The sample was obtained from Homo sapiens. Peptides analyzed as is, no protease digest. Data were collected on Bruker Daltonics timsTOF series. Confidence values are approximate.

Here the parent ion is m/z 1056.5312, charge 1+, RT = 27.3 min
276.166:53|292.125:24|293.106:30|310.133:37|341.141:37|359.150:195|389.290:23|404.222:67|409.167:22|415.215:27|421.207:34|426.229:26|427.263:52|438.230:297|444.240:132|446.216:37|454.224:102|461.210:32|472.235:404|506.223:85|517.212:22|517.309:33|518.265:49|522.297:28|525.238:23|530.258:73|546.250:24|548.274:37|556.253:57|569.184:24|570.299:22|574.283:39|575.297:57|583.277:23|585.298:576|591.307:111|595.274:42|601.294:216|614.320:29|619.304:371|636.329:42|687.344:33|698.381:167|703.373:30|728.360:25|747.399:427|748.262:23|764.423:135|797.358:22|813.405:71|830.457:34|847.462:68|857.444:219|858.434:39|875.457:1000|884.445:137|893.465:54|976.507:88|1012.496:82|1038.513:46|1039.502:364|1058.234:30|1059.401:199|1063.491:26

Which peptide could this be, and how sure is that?
TAADIFKQY
Probability: 99%

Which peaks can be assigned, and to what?
- y2+, 310.133
- y3+, 438.230
- y4+, 585.298
- y5+, 698.381
- y6+, 813.405
- y7+, 884.445
- b4+, 359.150
- b5+, 472.235
- b6+, 619.304
- b7+, 747.399
- b8+, 875.457
- y2-H2O+, 292.125
- b4-H2O+, 341.141
- b5-H2O+, 454.224
- b6-H2O+, 601.294
- b8-H2O+, 857.444
- b8-NH3+, 858.434
- a5+, 444.240
- a6+, 591.307
- a8+, 847.462
- prec-H2O+, 1038.513
- prec-NH3+, 1039.502
- FK internal, 276.166
- FKQ internal, 404.222
- IFKQ internal, 517.309

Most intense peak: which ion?
The peak at m/z 875.457 belongs to b8+, i.e. the first 8 residues (TAADIFKQ), charge 1+.